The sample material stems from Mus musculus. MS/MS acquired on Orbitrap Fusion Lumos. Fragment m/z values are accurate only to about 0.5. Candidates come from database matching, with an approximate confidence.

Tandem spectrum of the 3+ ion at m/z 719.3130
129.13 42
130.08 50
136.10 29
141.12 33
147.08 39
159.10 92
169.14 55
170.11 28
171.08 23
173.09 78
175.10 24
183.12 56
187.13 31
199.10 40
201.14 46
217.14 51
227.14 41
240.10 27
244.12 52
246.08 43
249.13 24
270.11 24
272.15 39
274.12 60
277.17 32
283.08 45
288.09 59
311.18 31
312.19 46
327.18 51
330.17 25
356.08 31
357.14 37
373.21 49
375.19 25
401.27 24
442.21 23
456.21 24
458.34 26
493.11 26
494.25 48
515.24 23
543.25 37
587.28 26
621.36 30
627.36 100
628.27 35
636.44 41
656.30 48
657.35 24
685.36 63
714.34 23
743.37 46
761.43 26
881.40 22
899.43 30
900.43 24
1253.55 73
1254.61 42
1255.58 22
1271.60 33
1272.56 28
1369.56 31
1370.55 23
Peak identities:
147.08 → y1 +K
373.21 → y3 +PE
187.13 → y3(2+)
627.36 → y5 +SS[Phospho]
714.34 → y6 +S
1369.56 → y11
685.36 → y11(2+)
201.14 → b2 +IS
330.17 → b3 +E
401.27 → b4 +A
129.13 → y1-H2O
442.21 → y4-H3PO4
312.19 → b3-H2O
173.09 → a2
636.44 → y11-H3PO4(2+) or y10(2+)
136.10 → Y immonium
159.10 → W immonium
628.27 → y5+i
1370.55 → y11+i
ID: ISEASWLPEEHYSSS[Phospho]PEK (prob. 85%); alternatively ISEASWLPEEHYSS[Phospho]SPEK (prob. 5%); alternatively ISEASWLPEEHYS[Phospho]SSPEK (prob. 5%)
Modifications: phosphorylation on S15
Elemental formula: C92H135N22O36P
Precursor mass error: +1.1 ppm
Intensity explained: 34%
Cleavages seen: 8 of 17
Protein: DmX-like protein 1 (Dmxl1, Q6PNC0)
Residues: 902-919
Stretches of unproven order: I1-S2, S5-L7, P8-Y12, S14-S15, P16-E17